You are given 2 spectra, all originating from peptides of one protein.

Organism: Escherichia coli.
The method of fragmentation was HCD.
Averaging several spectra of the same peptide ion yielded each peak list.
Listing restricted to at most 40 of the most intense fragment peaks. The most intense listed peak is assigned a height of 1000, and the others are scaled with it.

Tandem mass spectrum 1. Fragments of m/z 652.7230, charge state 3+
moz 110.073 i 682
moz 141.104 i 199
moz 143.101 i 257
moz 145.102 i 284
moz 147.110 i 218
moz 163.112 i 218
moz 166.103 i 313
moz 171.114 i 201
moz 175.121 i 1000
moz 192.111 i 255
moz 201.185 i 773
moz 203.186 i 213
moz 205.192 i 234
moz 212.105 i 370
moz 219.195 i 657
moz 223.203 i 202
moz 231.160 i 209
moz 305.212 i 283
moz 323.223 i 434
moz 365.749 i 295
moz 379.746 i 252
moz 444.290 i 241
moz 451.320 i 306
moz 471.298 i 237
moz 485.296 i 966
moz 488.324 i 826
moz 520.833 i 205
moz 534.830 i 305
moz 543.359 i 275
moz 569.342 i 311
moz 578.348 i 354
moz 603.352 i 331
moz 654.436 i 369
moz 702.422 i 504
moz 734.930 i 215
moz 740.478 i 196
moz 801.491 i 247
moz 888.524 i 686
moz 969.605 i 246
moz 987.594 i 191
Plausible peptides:
1. (itraq8)-RVPTPNVSVVDLTVR (near certain)
Peak annotations: 175.121 is y1; 488.324 is y4; 603.352 is y5; 702.422 is y6; 801.491 is y7; 888.524 is y8; 987.594 is y9; 231.160 is b1++; 379.746 is b4++; 485.296 is b6++; 534.830 is b7++; 578.348 is b8++; 734.930 is b11++; 471.298 is y4-NH3; 543.359 is b2-NH3; 740.478 is b4-H2O; 569.342 is b8-H2O++; 212.105 is PN internal; 305.212 is cleaved tag

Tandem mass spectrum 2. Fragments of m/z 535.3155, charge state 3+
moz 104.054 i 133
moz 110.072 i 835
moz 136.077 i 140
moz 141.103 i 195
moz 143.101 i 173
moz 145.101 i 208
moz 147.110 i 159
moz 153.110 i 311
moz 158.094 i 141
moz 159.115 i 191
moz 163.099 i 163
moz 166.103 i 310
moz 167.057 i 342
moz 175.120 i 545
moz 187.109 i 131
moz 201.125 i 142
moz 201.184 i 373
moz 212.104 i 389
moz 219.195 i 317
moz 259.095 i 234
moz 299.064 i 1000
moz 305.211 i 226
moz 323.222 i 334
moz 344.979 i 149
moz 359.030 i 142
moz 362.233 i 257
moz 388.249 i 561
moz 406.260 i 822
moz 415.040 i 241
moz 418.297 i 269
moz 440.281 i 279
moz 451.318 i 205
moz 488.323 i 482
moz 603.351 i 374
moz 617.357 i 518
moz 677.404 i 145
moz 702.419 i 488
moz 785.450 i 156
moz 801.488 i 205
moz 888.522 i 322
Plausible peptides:
1. (itraq8)-TPNVSVVDLTVR (near certain)
Peak annotations: 175.120 is y1; 488.323 is y4; 603.351 is y5; 702.419 is y6; 801.488 is y7; 888.522 is y8; 406.260 is b1; 617.357 is b3; 158.094 is y1-NH3; 785.450 is b5-H2O; 305.211 is cleaved tag

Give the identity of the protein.
Glyceraldehyde-3-phosphate dehydrogenase A (gapA, P0A9B2).

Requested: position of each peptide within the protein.
RVPTPNVSVVDLTVR (232-246), TPNVSVVDLTVR (235-246).

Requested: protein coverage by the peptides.
covered=15; length=331 residues; coverage=5%